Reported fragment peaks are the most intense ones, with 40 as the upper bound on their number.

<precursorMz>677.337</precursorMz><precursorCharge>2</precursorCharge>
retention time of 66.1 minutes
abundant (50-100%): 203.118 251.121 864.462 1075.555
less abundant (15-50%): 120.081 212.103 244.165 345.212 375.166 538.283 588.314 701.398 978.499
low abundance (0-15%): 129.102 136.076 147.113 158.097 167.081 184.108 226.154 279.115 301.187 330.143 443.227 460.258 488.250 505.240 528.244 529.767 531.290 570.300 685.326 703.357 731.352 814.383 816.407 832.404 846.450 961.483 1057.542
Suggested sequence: FMPNYLGWTPK (99%)
PTMs: none
Elemental formula: C66H92N14O15S
Calculated monoisotopic mass: 1352.6587 Da
Intensity explained: 77%
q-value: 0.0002
Precursor neutral mass: 1352.659 Da
Fragment ions: 120.081 imm F | 129.102 y1-H2O | 136.076 imm Y | 147.113 y1 | 184.108 PN-CO internal | 212.103 PN internal | 226.154 y2-H2O | 244.165 y2 | 251.121 a2 | 279.115 b2 | 345.212 y3 | 375.166 PNY internal | 488.250 PNYL internal | 529.767 y9-NH3(2+) | 531.290 y4 | 538.283 y9(2+) | 570.300 y5-H2O | 588.314 y5 | 701.398 y6 | 731.352 PNYLGW internal | 846.450 y7-H2O | 864.462 y7 | 961.483 y8-NH3 | 978.499 y8 | 1057.542 y9-H2O | 1075.555 y9

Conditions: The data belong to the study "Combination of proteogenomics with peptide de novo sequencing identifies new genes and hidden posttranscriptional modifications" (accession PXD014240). The sample originates from Sordaria macrospora. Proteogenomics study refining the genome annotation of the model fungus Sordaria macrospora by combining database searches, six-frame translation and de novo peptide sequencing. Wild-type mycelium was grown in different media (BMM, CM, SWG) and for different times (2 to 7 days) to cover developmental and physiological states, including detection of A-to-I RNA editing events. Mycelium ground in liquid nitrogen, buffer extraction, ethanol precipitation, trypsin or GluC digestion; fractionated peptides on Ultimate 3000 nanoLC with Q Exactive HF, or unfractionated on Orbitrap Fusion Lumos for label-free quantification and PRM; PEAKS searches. The sample: strain: R19027 (wild type); genotype: wild type; genome: PRJNA391581; material: mycelium; time: 7 days; medium: BMM liquid medium; method: trypsin digestion, pH 8. Digestion enzyme: trypsin.